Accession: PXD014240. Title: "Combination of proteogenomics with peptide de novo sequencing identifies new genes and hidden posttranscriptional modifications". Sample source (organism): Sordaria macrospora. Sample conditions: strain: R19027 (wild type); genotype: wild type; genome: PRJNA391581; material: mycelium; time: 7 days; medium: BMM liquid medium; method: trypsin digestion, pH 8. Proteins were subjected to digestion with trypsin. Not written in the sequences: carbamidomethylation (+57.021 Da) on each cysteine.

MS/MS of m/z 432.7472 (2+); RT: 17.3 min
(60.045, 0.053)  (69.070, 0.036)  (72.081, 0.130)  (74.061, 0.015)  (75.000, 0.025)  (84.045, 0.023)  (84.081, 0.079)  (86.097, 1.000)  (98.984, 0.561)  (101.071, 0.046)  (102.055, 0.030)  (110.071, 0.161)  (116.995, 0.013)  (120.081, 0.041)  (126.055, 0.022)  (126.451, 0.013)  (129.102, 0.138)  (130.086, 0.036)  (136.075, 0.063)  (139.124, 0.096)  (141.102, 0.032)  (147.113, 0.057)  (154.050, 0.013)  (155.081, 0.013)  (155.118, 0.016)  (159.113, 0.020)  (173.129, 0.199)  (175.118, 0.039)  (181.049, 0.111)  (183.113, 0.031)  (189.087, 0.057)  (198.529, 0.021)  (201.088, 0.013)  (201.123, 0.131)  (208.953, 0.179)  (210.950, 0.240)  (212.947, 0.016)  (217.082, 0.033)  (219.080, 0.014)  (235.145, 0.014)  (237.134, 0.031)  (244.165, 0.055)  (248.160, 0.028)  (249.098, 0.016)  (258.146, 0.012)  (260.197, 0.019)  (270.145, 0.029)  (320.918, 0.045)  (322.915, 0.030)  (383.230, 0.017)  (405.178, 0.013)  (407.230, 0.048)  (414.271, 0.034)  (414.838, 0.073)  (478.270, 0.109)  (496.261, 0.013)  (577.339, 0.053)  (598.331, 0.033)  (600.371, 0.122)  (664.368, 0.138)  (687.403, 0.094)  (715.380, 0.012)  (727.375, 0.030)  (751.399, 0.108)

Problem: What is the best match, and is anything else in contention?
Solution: ISSVAM(ox)IK 99%

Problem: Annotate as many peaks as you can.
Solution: [(60.045, "immonium S"), (72.081, "immonium V"), (84.081, "immonium K-NH3"), (86.097, "immonium L/I"), (129.102, "y1-H2O"), (130.086, "y1-NH3"), (147.113, "y1"), (173.129, "a2"), (183.113, "b2-H2O"), (201.123, "b2"), (219.080, "AM(ox) internal"), (258.146, "SVA internal"), (260.197, "y2"), (270.145, "b3-H2O"), (405.178, "SVAM(ox) internal"), (407.230, "y3"), (414.271, "y4-CH4SO"), (478.270, "y4"), (577.339, "y5"), (600.371, "y6-CH4SO"), (664.368, "y6"), (687.403, "y7-CH4SO"), (751.399, "y7")]

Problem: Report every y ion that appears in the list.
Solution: y1, y2, y3, y4, y5, y6 and y7.